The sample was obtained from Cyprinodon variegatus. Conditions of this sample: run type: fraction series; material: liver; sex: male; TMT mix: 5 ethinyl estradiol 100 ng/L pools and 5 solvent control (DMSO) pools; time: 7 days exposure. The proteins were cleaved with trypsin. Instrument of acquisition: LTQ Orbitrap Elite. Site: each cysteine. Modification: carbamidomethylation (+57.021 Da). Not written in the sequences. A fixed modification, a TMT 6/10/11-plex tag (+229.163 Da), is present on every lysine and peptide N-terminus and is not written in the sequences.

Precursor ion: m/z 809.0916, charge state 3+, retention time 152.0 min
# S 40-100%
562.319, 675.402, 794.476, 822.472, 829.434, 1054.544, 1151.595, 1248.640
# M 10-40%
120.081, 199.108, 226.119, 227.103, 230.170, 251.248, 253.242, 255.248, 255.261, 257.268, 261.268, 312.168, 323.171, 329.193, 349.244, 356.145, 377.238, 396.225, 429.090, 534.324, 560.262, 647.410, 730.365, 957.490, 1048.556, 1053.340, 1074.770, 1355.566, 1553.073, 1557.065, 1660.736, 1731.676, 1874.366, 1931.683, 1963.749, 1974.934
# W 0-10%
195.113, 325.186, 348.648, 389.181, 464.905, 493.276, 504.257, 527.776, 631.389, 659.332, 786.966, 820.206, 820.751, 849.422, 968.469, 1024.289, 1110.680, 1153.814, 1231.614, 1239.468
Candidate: FGQLFPEEPPPQVAVCAPGR
Posterior probability: 99%
Other possibilities: none
PTMs: only the fixed ones
Theoretical neutral mass: 2424.2463 Da
Error: +2.8 ppm
Matched intensity: 72%
Protein match: Galactokinase (A0A3Q2GA27)
Observed mass: 2424.253 Da
Fragment annotation: 329.193 (y3) | 560.262 (y5) | 659.332 (y6) | 730.365 (y7) | 829.434 (y8) | 957.490 (y9) | 1054.544 (y10) | 527.776 (y10++) | 1151.595 (y11) | 1248.640 (y12) | 377.238 (b1) | 562.319 (b3) | 675.402 (b4) | 822.472 (b5) | 1048.556 (b7) | 312.168 (y3-NH3) | 1231.614 (y12-NH3) | 349.244 (a1) | 534.324 (a3) | 647.410 (a4) | 794.476 (a5) | 195.113 (internal PP) | 199.108 (internal PE-CO) | 226.119 (internal PQ) | 227.103 (internal PE) | 323.171 (internal PPQ) | 325.186 (internal PQV) | 356.145 (internal PEE) | 396.225 (internal PQVA) | 493.276 (internal PPQVA) | 120.081 (immonium F) | 230.170 (intact tag)